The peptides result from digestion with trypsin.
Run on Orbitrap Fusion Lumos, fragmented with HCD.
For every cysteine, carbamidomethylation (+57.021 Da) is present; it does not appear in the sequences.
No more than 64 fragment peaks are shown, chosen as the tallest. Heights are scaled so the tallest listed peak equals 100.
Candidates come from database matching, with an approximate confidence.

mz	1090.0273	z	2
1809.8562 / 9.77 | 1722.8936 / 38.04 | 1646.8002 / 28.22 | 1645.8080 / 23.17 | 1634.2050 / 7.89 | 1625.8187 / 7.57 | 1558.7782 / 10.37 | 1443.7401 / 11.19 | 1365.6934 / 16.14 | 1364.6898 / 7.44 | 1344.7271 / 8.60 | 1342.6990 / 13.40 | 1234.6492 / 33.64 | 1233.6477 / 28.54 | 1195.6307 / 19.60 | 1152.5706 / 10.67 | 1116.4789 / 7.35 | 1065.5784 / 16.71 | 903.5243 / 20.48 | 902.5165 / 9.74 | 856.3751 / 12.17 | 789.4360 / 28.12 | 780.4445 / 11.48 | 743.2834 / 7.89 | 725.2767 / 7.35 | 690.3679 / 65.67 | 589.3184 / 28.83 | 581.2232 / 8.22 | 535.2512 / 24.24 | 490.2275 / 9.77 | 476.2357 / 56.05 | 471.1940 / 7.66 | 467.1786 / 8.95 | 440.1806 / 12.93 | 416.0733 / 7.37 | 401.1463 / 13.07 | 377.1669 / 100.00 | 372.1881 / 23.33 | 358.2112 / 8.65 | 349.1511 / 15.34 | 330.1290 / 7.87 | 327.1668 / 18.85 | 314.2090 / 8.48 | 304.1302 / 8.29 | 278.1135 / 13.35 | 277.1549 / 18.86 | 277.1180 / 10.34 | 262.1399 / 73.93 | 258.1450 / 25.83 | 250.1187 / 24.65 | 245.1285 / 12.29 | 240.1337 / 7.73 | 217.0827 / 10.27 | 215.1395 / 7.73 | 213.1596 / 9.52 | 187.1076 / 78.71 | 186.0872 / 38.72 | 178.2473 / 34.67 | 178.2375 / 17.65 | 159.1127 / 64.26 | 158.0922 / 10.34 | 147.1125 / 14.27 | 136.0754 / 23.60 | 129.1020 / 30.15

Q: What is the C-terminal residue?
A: Lysine [K].

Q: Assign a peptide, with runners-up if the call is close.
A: SVANYSDTFEYLVTLVN[+0.9840]DK (0.99)

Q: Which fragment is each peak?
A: 147.11 (y1) | 262.14 (y2) | 377.17 (y3) | 476.24 (y4) | 589.32 (y5) | 690.37 (y6) | 789.44 (y7) | 902.52 (y8) | 1065.58 (y9) | 187.11 (b2) | 258.15 (b3) | 372.19 (b4) | 535.25 (b5) | 129.10 (y1-18) | 240.13 (b3-18) | 159.11 (a2) | 158.09 (internal AN-28) | 186.09 (internal AN) | 213.16 (internal LV) | 215.14 (internal TL) | 217.08 (internal DT) | 250.12 (internal NY-28) | 277.12 (internal FE) | 277.15 (internal YL) | 278.11 (internal NY) | 314.21 (internal LVT) | 330.13 (internal VN[+0.9840]D) | 349.15 (internal ANY) | 440.18 (internal FEY) | 467.18 (internal YSDT) | 136.08 (imm. Y)

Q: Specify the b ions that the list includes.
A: b2, b3, b4 and b5.

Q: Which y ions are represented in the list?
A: y1, y2, y3, y4, y5, y6, y7, y8 and y9.

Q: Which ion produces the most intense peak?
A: mz=377.1669; ion=y3; description=the last 3 residues (NDK), charge 1+